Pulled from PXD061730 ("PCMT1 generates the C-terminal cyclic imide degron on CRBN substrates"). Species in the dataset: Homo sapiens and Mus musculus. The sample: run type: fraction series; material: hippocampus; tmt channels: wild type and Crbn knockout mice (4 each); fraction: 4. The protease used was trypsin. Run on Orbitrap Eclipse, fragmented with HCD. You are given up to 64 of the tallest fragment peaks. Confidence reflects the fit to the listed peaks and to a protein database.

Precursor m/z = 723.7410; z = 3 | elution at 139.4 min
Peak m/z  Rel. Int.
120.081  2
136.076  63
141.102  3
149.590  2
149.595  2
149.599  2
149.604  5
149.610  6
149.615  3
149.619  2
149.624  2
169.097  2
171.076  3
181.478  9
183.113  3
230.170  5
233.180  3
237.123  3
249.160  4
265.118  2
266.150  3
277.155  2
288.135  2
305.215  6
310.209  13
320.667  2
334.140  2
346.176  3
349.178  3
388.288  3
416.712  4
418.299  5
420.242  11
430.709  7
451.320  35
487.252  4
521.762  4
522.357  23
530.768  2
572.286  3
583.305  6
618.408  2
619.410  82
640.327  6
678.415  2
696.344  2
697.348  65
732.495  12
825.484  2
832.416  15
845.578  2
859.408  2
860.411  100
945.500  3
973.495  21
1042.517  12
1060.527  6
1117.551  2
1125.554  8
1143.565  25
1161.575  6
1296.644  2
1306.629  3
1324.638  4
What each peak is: 136.076 -> Y immonium, 141.102 -> PA-CO internal, 169.097 -> PA internal, 237.123 -> TY-CO internal, 249.160 -> YL-CO internal, 265.118 -> TY internal, 277.155 -> YL internal, 305.215 -> tag ion, 310.209 -> y3^2, 420.242 -> b1, 451.320 -> y1, 522.357 -> y2, 583.305 -> b2, 619.410 -> y3, 640.327 -> b3, 697.348 -> b4, 732.495 -> y4, 832.416 -> a5, 845.578 -> y5, 860.411 -> b5, 945.500 -> a6, 973.495 -> b6, 1042.517 -> b7-H2O, 1060.527 -> b7, 1143.565 -> b8-H2O, 1161.575 -> b8, 1296.644 -> a9, 1306.629 -> b9-H2O, 1324.638 -> b9
Proposed peptide: [+304.2071]-DYGGYLSTYILPAK[+304.2071] 99%
Modified residues: a TMTpro tag on the N-terminus and a TMTpro tag on K14
Chemical formula: C90[13C]14H159N17[15N]4O28
Cleavages seen: 13 of 13
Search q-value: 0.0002